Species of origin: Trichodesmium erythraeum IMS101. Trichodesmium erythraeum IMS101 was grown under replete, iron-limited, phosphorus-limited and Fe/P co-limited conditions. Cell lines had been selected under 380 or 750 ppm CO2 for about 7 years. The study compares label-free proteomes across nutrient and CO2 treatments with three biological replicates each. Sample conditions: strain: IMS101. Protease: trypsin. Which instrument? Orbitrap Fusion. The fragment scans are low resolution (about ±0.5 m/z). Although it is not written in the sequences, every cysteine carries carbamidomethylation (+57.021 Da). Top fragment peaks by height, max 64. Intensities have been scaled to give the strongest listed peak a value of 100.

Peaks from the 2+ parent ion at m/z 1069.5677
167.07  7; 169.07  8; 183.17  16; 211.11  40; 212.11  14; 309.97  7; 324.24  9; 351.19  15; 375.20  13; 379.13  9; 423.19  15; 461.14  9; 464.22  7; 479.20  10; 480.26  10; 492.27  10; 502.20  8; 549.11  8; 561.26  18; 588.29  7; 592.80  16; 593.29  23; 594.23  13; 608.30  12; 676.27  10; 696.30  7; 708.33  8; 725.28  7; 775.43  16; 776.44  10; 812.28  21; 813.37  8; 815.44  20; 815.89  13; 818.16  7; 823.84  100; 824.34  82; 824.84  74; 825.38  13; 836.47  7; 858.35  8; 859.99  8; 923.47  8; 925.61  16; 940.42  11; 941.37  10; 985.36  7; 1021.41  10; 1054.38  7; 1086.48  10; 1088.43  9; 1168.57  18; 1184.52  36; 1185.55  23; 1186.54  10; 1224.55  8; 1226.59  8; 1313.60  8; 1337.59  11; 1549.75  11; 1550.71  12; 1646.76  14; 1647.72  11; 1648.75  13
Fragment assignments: 351.19 y3 +GFK, 479.20 y4 +Q, 608.30 y5 +E, 812.28 y7 +GF, 940.42 y8 +Q, 1224.55 y11 +GNL, 1337.59 y12 +L, 1549.75 y14 +PD, 775.43 y14^2, 1646.76 y15 +P, 823.84 y15^2, 211.11 b2 +IP, 324.24 b3 +I, 492.27 b5 +PA, 461.14 y4-18, 923.47 y8-17, 183.17 a2, 464.22 a5, 561.26 a6, 813.37 y7 M+1, 1550.71 y14 M+1, 1647.72 y15 M+1
Top candidate: IPIPAPPDLGNLQGFEQGFK (secure, 99%)
Chemical formula: C100H152N24O28
Monoisotopic mass: 2137.1208 Da
Precursor mass error: +0.0 ppm
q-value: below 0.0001
Protein: Protochlorophyllide reductase (Tery_0109, Q11A66)
Position in protein: 158-177
Observed mass: 2137.121 Da
Order not fixed by the main ion series: I1-P2, P4-A5, P7-D8, G10-L12, G14-F15, G18-K20